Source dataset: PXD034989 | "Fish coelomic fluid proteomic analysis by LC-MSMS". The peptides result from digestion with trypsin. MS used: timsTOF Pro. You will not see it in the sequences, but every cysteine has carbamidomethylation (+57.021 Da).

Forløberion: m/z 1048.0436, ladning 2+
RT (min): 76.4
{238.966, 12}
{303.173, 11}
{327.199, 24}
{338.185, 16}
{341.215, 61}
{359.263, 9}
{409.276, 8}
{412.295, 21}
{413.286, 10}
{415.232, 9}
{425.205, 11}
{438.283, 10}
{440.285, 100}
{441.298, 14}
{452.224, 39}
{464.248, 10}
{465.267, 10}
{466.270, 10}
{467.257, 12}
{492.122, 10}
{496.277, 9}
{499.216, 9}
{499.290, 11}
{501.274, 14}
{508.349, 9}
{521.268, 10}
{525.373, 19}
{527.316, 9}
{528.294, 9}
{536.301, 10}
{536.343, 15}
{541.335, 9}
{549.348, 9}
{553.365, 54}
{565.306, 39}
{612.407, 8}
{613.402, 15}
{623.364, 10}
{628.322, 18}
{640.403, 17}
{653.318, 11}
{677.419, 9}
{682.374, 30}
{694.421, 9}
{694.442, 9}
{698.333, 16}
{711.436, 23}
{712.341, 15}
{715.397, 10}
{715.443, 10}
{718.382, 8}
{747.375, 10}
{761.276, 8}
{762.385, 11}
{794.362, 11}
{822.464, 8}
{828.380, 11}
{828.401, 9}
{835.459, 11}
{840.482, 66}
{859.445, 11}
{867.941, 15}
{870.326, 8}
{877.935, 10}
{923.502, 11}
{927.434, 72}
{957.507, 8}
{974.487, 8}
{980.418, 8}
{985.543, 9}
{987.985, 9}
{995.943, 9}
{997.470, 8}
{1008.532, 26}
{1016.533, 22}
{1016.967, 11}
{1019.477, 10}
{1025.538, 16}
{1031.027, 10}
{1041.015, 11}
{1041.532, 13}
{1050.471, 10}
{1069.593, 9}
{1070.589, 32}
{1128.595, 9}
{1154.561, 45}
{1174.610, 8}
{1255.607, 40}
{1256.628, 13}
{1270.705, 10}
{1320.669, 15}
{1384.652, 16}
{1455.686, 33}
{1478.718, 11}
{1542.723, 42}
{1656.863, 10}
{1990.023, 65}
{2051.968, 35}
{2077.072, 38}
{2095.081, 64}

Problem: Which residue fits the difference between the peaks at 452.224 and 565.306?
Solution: Difference 113.082, in line with leucine or isoleucine (L/I) (residue mass 113.084).

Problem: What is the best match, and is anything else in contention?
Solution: LINVISAETQVTNM[+15.9949]INYR
Match confidence: 0.99
Other contenders: none close

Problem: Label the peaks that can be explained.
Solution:
b4: 440.285
y7: 927.434
b8: 840.482
parent: 2095.081
b3: 341.215
b5: 553.365
y9: 1154.561
y13: 1542.723
y10: 1255.607
y3: 452.224
y4: 565.306
y12: 1455.686
internal INV: 327.199
b7: 711.436
a5: 525.373
b6: 640.403
y11: 1384.652
y2: 338.185
y5: 712.341
b5-NH3: 536.343
b9-H2O: 923.502
y6-CH4SO: 762.385
y13-CH4SO: 1478.718
y15^2: 877.935
b6-NH3: 623.364
y14^2: 828.401
b7-NH3: 694.421
b10: 1069.593
b8-H2O: 822.464
a6: 612.407